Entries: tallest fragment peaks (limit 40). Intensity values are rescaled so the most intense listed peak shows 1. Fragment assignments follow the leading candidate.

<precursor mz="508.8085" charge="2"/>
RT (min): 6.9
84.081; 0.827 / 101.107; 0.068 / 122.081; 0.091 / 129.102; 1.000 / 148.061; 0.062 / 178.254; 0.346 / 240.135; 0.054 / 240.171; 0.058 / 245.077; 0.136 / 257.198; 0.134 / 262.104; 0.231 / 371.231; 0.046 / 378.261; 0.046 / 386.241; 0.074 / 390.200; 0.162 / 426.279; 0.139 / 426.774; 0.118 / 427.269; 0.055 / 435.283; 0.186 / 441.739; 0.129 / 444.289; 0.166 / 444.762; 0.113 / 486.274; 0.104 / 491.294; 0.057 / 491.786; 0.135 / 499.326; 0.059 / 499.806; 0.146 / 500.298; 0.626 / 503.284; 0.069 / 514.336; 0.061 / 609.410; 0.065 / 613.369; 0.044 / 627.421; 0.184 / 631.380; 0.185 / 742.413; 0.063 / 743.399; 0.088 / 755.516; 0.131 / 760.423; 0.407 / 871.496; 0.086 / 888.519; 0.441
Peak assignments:
| m/z | ion |
|---|---|
| 84.08 | imm K-NH3 |
| 101.11 | a1 |
| 148.06 | y1 |
| 240.17 | b2-NH3 |
| 245.08 | y2-NH3 |
| 257.20 | b2 |
| 262.10 | y2 |
| 371.23 | int EKL |
| 378.26 | b6^2+ |
| 386.24 | b3 |
| 390.20 | y3 |
| 426.28 | b7-H2O^2+ |
| 426.77 | b7-NH3^2+ |
| 435.28 | b7^2+ |
| 444.76 | y7^2+ |
| 499.33 | int KEKL |
| 499.81 | precursor-H2O^2+ |
| 500.30 | precursor-NH3^2+ |
| 503.28 | y4 |
| 514.34 | b4 |
| 609.41 | b5-H2O |
| 613.37 | y5-H2O |
| 627.42 | b5 |
| 631.38 | y5 |
| 742.41 | y6-H2O |
| 743.40 | y6-NH3 |
| 755.52 | b6 |
| 760.42 | y6 |
| 871.50 | y7-NH3 |
| 888.52 | y7 |
Top hit: KKEKLKNE (very high, 99%)
Molecular formula: C44H81N13O14 | Precursor error: -0.1 ppm | Intensity explained: 70% | Bonds covered: 7 of 7 | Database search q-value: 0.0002 | From protein: Translation machinery-associated protein 16 (TMA16, Q96EY4) | Taxon: Homo sapiens | Measured neutral mass: 1015.602 Da

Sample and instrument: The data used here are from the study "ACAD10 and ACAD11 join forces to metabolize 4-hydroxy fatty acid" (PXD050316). The specimen is from Homo sapiens. HA/SBP-tagged ACAD10 affinity-purified from HepG2 lysate with anti-HA or streptavidin beads; S-Trap digestion with trypsin/LysC; nano-LC reversed-phase C18 gradient; Orbitrap Fusion Lumos DDA with HCD, Orbitrap MS1/MS2; Proteome Discoverer Sequest search. The sample: material: cell lysate affinity pull-down; extract: anti-HA pull-down. MS instrument: Orbitrap Fusion Lumos | fragmentation: HCD.